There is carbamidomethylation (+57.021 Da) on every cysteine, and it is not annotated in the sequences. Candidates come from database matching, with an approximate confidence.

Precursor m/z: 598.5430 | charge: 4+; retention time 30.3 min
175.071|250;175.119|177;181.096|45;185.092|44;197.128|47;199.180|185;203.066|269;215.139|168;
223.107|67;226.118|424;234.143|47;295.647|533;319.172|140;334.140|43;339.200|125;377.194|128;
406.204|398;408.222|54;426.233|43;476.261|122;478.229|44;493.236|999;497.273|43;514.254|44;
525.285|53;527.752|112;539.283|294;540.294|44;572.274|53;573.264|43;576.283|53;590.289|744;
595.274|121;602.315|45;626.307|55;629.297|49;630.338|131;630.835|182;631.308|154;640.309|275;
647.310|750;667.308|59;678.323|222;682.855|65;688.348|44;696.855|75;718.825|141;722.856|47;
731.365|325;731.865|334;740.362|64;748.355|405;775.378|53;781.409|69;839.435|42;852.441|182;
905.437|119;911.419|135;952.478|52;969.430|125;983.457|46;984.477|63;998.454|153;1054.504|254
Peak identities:
175.119,y1
319.172,y3
406.204,y4
493.236,y5
590.289,y6
295.647,y6(2+)
647.310,y7
748.355,y8
911.419,y9
998.454,y10
203.066,b2
678.323,b7
775.378,b8
983.457,b10
1054.504,b11
527.752,b11(2+)
576.283,b12(2+)
640.309,b13(2+)
696.855,b14(2+)
740.362,b15(2+)
572.274,y6-H2O
573.264,y6-NH3
629.297,y7-H2O
631.308,b13-H2O(2+)
688.348,b14-NH3(2+)
731.365,b15-H2O(2+)
731.865,b15-NH3(2+)
175.071,a2
185.092,internal-PS
226.118,internal-PQ
339.200,internal-PQI
377.194,internal-PAHA
426.233,internal-PQIS
Proposed peptide: SDGPALHPAHAPQISYTGPSSSGR as its M+1 isotope
Confidence in the match: high, 90%
Formula: C102H156N32O35; Calculated monoisotopic mass: 2389.1411 Da; Protein: Cytoplasmic protein NCK2 (NCK2, O43639); Organism: Homo sapiens; Observed mass: 2390.143 Da (M+1 peak)

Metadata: The sample was obtained from Homo sapiens. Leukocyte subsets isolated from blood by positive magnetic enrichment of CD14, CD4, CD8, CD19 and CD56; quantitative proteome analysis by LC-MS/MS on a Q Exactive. Sample details: clinical group: rheumatoid arthritis; material: CD19+ B cells; treatment: tocilizumab; time: 4 months; method: LC-MS/MS Q Exactive. Fragment ions were generated by HCD.